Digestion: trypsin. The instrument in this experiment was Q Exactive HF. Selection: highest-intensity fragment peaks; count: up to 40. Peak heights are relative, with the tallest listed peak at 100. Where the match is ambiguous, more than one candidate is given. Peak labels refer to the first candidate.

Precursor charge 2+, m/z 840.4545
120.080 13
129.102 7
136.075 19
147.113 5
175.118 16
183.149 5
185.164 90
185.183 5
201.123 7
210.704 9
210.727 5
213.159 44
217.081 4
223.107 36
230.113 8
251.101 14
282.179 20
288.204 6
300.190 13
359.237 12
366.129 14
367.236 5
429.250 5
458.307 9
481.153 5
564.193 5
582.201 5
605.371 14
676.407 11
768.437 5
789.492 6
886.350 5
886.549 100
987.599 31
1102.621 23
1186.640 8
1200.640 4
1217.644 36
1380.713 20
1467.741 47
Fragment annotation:
120.08	F immonium
136.08	Y immonium
175.12	y_1
185.16	a_2
201.12	IS internal
213.16	b_2
217.08	DT internal
223.11	SY-CO internal
251.10	SY internal
282.18	b_3-H2O
288.20	y_2
300.19	b_3
359.24	y_3
366.13	SYD internal
429.25	PLAF internal
458.31	y_4
481.15	SYDD internal
605.37	y_5
676.41	y_6
789.49	y_7
886.55	y_8
987.60	y_9
1102.62	y_10
1217.64	y_11
1380.71	y_12
1467.74	y_13
Top candidate: VISYDDTPLAFVALR (99%)
Molecular formula: C78H122N18O23
Theoretical neutral mass: 1678.8930 Da
Intensity explained: 88%
Cleavages seen: 13 of 14
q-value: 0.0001
Neutral mass: 1678.894 Da
Order not fixed by the main ion series: V1-I2